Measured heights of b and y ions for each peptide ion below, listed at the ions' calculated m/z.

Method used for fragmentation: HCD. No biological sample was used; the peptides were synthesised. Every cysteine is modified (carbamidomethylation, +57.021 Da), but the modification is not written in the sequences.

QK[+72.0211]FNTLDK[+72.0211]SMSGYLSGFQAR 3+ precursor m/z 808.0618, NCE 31
175.119: 31 (y1)
329.182: 24 (b2)
346.174: 6 (b5++)
374.215: 5 (y3)
460.230: 6 (b7++)
471.246: 9 (y8++)
476.250: 15 (b3)
499.756: 3 (y9++)
521.283: 22 (y4)
543.272: 9 (y10++)
560.288: 2 (b8++)
578.305: 55 (y5)
590.293: 6 (b4)
603.804: 10 (b9++)
665.337: 100 (y6)
691.341: 9 (b5)
752.367: 5 (y13++)
778.421: 78 (y7)
804.425: 19 (b6)
879.424: 2 (b14++)
919.452: 12 (b7)
941.484: 28 (y8)
998.505: 54 (y9)
1085.537: 49 (y10)
1119.568: 8 (b8)
1124.533: 4 (b19++)
1216.578: 15 (y11)
1303.610: 29 (y12)
1644.757: 4 (b13)

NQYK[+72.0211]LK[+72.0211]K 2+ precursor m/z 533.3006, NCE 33
147.113: 53 (y1)
243.109: 42 (b2)
330.718: 2 (y4++)
347.229: 70 (y2)
406.172: 13 (b3)
412.250: 4 (y5++)
460.313: 66 (y3)
476.279: 1 (y6++)
606.288: 5 (b4)
660.429: 69 (y4)
719.372: 2 (b5)
823.492: 100 (y5)
951.551: 2 (y6)

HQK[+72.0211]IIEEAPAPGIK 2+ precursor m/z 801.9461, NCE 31
147.113: 95 (y1)
260.197: 31 (y2)
266.125: 17 (b2)
317.218: 4 (y3)
327.203: 1 (y7++)
414.271: 37 (y4)
456.245: 2 (y9++)
485.308: 1 (y5)
511.269: 2 (b8++)
579.325: 3 (b4)
582.361: 13 (y6)
653.398: 6 (y7)
692.409: 6 (b5)
733.417: 62 (y13++)
821.452: 100 (b6)
911.483: 7 (y9)
950.494: 3 (b7)
1021.531: 9 (b8)
1024.567: 5 (y10)
1137.651: 5 (y11)
1189.621: 4 (b10)
1337.767: 11 (y12)
1465.826: 4 (y13)

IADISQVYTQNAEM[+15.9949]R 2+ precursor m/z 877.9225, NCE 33
175.119: 25 (y1)
185.128: 18 (b2)
300.155: 100 (b3)
322.154: 9 (y2)
413.239: 7 (b4)
451.197: 6 (y3)
500.271: 5 (b5)
522.234: 6 (y4)
628.330: 6 (b6)
636.277: 11 (y5)
727.398: 6 (b7)
764.336: 11 (y6)
865.383: 27 (y7)
1028.447: 68 (y8)
1127.515: 31 (y9)
1255.574: 11 (y10)
1342.606: 26 (y11)
1455.690: 3 (y12)
1570.717: 3 (y13)

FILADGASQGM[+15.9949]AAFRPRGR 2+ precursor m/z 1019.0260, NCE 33
175.119: 7 (y1)
261.160: 100 (b2)
445.281: 6 (b4)
560.308: 8 (b5)
617.329: 2 (b6)
688.366: 10 (b7)
1349.686: 15 (y12)
1477.744: 7 (y14)
1592.771: 12 (y15)
1776.892: 2 (y17)

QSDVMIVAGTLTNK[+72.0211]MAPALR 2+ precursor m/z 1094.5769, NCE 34
175.119: 25 (y1)
216.098: 12 (b2)
288.203: 5 (y2)
331.125: 34 (b3)
430.193: 29 (b4)
456.293: 47 (y4)
527.330: 19 (y5)
561.234: 23 (b5)
658.370: 10 (y6)
674.318: 9 (b6)
773.386: 3 (b7)
858.487: 8 (y7)
972.530: 13 (y8)
987.032: 2 (y18++)
1073.577: 58 (y9)
1186.661: 19 (y10)
1287.709: 18 (y11)
1344.730: 94 (y12)
1415.767: 100 (y13)
1514.836: 80 (y14)
1627.920: 30 (y15)
1758.960: 19 (y16)

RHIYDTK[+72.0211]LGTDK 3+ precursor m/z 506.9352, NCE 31
147.113: 81 (y1)
147.587: 3 (b2++)
204.129: 6 (b3++)
262.140: 29 (y2)
267.150: 7 (y5++)
285.661: 1 (b4++)
294.167: 73 (b2)
343.174: 46 (b5++)
363.187: 18 (y3)
367.208: 8 (y6++)
407.251: 50 (b3)
417.732: 9 (y7++)
420.209: 100 (y4)
493.756: 8 (b7++)
533.293: 80 (y5)
570.315: 14 (b4)
578.809: 1 (b9++)
629.333: 4 (b10++)
685.342: 34 (b5)
686.846: 5 (b11++)
733.409: 39 (y6)
786.389: 34 (b6)
834.457: 12 (y7)
949.484: 20 (y8)
986.505: 10 (b7)
1112.547: 9 (y9)

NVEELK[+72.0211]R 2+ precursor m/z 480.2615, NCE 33
175.119: 43 (y1)
214.119: 42 (b2)
309.184: 3 (y4++)
343.161: 16 (b3)
375.235: 55 (y2)
472.204: 6 (b4)
585.288: 3 (b5)
617.362: 100 (y4)
746.404: 87 (y5)
845.473: 8 (y6)

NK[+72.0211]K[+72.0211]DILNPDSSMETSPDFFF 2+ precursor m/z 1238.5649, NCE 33
166.086: 7 (y1)
313.155: 31 (y2)
315.166: 100 (b2)
460.223: 6 (y3)
515.282: 76 (b3)
630.309: 90 (b4)
672.303: 35 (y5)
743.393: 54 (b5)
759.335: 6 (y6)
856.477: 31 (b6)
970.520: 17 (b7)
1269.632: 6 (b10)

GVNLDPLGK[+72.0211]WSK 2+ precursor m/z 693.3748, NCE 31
147.113: 17 (y1)
157.097: 47 (b2)
234.145: 14 (y2)
271.140: 80 (b3)
384.224: 8 (b4)
420.224: 15 (y3)
444.253: 12 (y7++)
483.766: 1 (b9++)
499.251: 9 (b5)
501.766: 1 (y8++)
558.308: 2 (y9++)
596.304: 2 (b6)
615.330: 1 (y10++)
620.340: 6 (y4)
664.864: 3 (y11++)
677.362: 26 (y5)
709.388: 2 (b7)
766.409: 5 (b8)
887.499: 100 (y7)
1002.525: 39 (y8)
1115.609: 1 (y9)
1328.721: 1 (y11)

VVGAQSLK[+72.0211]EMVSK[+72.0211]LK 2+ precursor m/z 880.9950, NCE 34
147.113: 24 (y1)
199.144: 22 (b2)
256.166: 100 (b3)
260.197: 14 (y2)
327.203: 10 (b4)
455.261: 8 (b5)
460.313: 19 (y3)
547.345: 37 (y4)
646.413: 17 (y5)
777.454: 22 (y6)
906.496: 38 (y7)
1106.613: 47 (y8)
1219.697: 23 (y9)
1306.729: 50 (y10)
1434.787: 12 (y11)
1562.846: 17 (y13)